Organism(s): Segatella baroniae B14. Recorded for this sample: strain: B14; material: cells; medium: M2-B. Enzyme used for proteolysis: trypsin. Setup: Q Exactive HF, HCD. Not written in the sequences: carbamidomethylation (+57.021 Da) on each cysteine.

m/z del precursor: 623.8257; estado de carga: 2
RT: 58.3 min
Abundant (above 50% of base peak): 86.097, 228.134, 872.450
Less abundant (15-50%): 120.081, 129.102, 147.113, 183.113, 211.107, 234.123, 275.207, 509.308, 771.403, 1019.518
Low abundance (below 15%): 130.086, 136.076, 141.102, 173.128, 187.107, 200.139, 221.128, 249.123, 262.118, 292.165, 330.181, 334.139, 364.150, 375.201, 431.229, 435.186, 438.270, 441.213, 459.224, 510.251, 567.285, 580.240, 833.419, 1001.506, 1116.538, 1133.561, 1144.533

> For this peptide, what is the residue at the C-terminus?
Lysine, symbol K.

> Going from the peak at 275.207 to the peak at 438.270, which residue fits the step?
Observed difference: 163.063. Matching residue: tyrosine (Y). Residue mass: 163.063.

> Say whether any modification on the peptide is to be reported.
No, there is none to report.

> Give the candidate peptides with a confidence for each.
LNFTFDAYKK
Est. probability: 99%

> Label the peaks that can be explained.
{"immonium L/I": 86.097, "immonium F": 120.081, "y1-H2O": 129.102, "y1-NH3": 130.086, "immonium Y": 136.076, "y1": 147.113, "a2": 200.139, "b2-NH3": 211.107, "internal-FT-CO": 221.128, "b2": 228.134, "internal-NF-CO": 234.123, "internal-FT": 249.123, "internal-NF": 262.118, "y2": 275.207, "internal-YK": 292.165, "internal-FDA": 334.139, "internal-TFD": 364.150, "b3": 375.201, "internal-TFDA": 435.186, "y3": 438.270, "b4-NH3": 459.224, "y4": 509.308, "y9^2": 567.285, "y6": 771.403, "y7": 872.450, "y8-H2O": 1001.506, "y8": 1019.518, "y9-NH3": 1116.538, "y9": 1133.561}

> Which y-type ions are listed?
y1, y2, y3, y4, y6, y7, y8 and y9.